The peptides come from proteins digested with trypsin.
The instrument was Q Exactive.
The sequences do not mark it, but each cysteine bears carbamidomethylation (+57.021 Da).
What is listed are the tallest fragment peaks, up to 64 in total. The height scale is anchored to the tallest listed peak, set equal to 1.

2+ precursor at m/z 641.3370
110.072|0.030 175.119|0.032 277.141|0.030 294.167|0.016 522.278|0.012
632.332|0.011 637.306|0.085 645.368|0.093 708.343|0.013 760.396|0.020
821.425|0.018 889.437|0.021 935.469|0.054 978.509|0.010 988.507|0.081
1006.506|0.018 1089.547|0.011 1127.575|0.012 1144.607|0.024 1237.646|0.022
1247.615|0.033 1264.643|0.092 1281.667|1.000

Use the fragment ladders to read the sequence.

Given a precursor m/z of 641.3370 and a charge of 2+, the neutral mass equals 1280.659 Da.

Start at 19.018 (water plus a proton) and follow the y series from the C-terminus:
y1 175.119: +156.101 = R
y(n) 645.368: +470.249 = a gap of unknown composition
y(n) 760.396: +115.028 = D
y(n) 889.437: +129.041 = E
y(n) 988.507: +99.070 = V
y(n) 1144.607: +156.100 = R
Spacing between the final y ion and MH+: 137.06 = H

b series, read from the N-terminus, starting from a proton (1.007):
b2 294.167: +293.160 = a gap that may be H + R (this step gives no order)
b4 522.278: +228.111 = a gap that may be D + L/I, or E + V, or M + P (this step gives no order)
b5 637.306: +115.028 = D
b6 708.343: +71.037 = A
b7 821.425: +113.082 = L/I
b8 935.469: +114.044 = N
b9 1006.506: +71.037 = A
From the last b ion to the whole peptide (MH+, less water): 257.15 = a gap that may be E + K, or R + T (this step gives no order)

Across the two ladders, b 1006.506 to the complement of y 175.119: 101.05 = T

It matches HRVEDALNATR, which is 1280.659 Da by calculation. Caveat: nothing in these steps tells L from I.

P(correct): 0.99
Identified fragments:
175.12	y1
645.37	y6
760.40	y7
889.44	y8
988.51	y9
1144.61	y10
294.17	b2
522.28	b4
637.31	b5
708.34	b6
821.43	b7
935.47	b8
1006.51	b9
1127.58	y10-NH3
277.14	b2-NH3
1089.55	b10-H2O
978.51	a9
632.33	precursor-H2O++
1281.67	precursor
110.07	immonium H